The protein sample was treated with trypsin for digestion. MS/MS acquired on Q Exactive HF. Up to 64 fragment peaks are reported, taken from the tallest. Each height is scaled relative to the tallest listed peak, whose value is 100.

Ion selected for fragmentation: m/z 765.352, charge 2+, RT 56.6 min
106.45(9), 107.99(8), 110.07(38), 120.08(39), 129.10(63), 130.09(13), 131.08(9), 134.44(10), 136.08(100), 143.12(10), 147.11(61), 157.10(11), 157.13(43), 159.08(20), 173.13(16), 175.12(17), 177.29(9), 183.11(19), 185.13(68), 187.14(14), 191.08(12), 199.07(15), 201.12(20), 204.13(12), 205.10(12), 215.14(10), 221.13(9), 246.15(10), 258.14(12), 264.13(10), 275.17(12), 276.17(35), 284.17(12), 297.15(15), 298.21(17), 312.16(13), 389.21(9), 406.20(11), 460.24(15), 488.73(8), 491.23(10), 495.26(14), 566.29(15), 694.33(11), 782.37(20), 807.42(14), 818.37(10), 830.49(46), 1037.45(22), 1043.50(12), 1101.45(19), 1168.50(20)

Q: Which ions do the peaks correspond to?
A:
147.11 → y1
275.17 → y2
495.26 → y4
566.29 → y5
782.37 → y7
1101.45 → y10
185.13 → b2
298.21 → b3
129.10 → y1-18
130.09 → y1-17
258.14 → y2-17
1037.45 → y10-64
1168.50 → y11-64
157.13 → a2
136.08 → immonium Y

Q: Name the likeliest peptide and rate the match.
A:
* ALIMGM[Oxidation]DSEAGYQK | confident, 98%